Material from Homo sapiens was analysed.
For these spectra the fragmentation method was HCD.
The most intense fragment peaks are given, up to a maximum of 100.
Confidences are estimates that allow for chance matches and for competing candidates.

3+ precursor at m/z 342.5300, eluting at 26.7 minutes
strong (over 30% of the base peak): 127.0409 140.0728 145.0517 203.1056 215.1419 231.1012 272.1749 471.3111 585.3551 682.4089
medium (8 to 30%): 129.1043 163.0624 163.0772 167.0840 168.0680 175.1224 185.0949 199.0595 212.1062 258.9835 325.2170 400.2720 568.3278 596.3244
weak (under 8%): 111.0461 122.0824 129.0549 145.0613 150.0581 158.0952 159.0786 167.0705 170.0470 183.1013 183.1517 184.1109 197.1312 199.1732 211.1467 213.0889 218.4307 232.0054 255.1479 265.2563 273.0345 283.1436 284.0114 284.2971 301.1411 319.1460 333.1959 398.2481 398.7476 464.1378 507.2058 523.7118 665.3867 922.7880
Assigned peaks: 175.1224 (y1) | 272.1749 (y2) | 400.2720 (y3) | 471.3111 (y4) | 585.3551 (y5) | 682.4089 (y6) | 398.2481 (y7^2) | 231.1012 (b2) | 158.0952 (y1-NH3) | 255.1479 (y2-NH3) | 568.3278 (y5-NH3) | 665.3867 (y6-NH3) | 333.1959 (y6-NH3^2) | 213.0889 (b2-H2O) | 203.1056 (a2) | 183.1517 (int LP-CO) | 184.1109 (int PN-CO) | 211.1467 (int LP) | 212.1062 (int PN) | 283.1436 (int PNA)
Candidates:
1) TELPNAKPR	90%
Mods: none; Elemental formula: C44H76N14O14; Monoisotopic mass: 1024.5665 Da; Source protein: Killer cell immunoglobulin-like receptor 3DL1 (KIR3DL1, P43629); Residues: 429-437; Species: Homo sapiens; Neutral mass: 1024.568 Da; Order taken from the database: T1-E2